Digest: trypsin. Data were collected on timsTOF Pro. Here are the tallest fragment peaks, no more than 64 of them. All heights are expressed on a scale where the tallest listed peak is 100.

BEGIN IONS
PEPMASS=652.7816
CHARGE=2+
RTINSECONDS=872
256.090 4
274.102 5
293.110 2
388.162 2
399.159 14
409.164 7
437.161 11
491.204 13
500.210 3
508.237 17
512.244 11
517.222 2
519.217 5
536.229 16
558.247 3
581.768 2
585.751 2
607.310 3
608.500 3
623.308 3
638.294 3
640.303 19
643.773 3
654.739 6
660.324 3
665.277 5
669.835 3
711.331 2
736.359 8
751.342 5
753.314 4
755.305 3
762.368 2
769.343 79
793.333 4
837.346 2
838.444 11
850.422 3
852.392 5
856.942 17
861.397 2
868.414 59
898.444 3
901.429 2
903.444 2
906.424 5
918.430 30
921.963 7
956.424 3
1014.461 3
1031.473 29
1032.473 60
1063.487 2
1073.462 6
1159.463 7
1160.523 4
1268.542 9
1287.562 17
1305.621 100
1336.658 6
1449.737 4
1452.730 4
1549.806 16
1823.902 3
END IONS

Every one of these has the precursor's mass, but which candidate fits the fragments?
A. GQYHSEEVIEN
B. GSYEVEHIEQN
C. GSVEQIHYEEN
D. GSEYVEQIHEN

D fits best. Matched b and y ion counts: 1 for A, 7 for B, 1 for C and 13 for D.

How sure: 0.99
Ions assigned: 769.343: y6, 868.414: y7, 1031.473: y8, 640.303: y5, 508.237: a5, 536.229: b5, 399.159: y3, 512.244: y4, 437.161: b4, 906.424: b8, 665.277: b6, 751.342: y6-H2O, 274.102: b3, 793.333: b7, 256.090: b3-H2O, 1160.523: y9, 1014.461: y8-NH3